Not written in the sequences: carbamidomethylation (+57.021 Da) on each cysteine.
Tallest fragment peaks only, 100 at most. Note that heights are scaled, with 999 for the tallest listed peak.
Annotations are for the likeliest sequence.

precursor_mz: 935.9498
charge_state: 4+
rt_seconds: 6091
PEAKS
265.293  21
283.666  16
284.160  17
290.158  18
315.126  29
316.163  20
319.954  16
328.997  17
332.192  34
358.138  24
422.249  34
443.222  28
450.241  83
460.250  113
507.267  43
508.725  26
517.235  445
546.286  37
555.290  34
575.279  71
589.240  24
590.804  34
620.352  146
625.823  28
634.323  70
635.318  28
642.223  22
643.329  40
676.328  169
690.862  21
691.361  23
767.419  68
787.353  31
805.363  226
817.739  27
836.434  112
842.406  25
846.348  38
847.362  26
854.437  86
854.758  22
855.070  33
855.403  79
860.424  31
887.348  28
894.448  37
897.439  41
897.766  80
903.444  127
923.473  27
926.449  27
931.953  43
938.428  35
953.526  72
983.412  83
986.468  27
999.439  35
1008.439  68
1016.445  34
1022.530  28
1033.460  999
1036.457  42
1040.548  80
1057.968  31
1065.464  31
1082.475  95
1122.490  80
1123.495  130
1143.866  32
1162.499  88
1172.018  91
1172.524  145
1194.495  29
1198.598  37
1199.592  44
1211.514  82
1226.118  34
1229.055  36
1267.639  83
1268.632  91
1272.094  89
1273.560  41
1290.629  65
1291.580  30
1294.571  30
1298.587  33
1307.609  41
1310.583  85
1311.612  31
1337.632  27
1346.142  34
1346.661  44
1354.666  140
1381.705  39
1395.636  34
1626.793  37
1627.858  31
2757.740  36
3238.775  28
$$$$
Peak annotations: 332.192 y3+ +NAK; 460.250 y4+ +Q; 575.279 y5+ +D; 676.328 y6+ +T; 805.363 y7+ +E; 1033.460 y9+ +PM; 517.235 y9++; 1162.499 y10+ +E; 1008.439 y17++; 1057.968 y18++ +V; 1122.490 y19++ +E; 1172.018 y20++ +V; 1272.094 y22++ +SL; 1307.609 y23++ +A; 450.241 b4+; 507.267 b5+ +G; 620.352 b6+ +I; 767.419 b7+ +F; 854.437 b8+ +S; 953.526 b9+ +V; 1040.548 b10+ +S; 1198.598 b12+ +SA; 643.329 b13++ +S; 860.424 b24+++; 1354.666 b25++ +E; 903.444 b25+++; 443.222 y4-NH3+; 787.353 y7-H2O+; 1016.445 y9-NH3+; 508.725 y9-NH3++; 1273.560 y11-H2O+; 999.439 y17-H2O++; 1298.587 y23-H2O++; 836.434 b8-H2O+; 1022.530 b10-H2O+; 555.290 b11-H2O++; 590.804 b12-H2O++; 1267.639 b13-H2O+; 1268.632 b13-NH3+; 634.323 b13-H2O++; 1381.705 b14-NH3+; 690.862 b14-H2O++; 691.361 b14-NH3++; 923.473 b18-NH3++; 1346.142 b25-NH3++; 422.249 a4+; 358.138 internal DQN; 1172.524 y20++ isotope; 1199.592 b12+ isotope
Proposed sequence: VNVHGIFSVSSASLVEVHKSEENEEPMETDQNAK
Chance of being right: 99%
Mods: none
Formula: C158H250N44O59S
Share of listed intensity explained: 70%
Protein match: Heat shock 70 kDa protein 4 (HSPA4, P34932)
Species: Homo sapiens
Stretches of unproven order: V1-H4, H18-E24, P26-M27, N32-K34

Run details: The sample originates from Homo sapiens. Sample details: strain: LoVo. The protease used was trypsin. For these spectra the fragmentation method was HCD.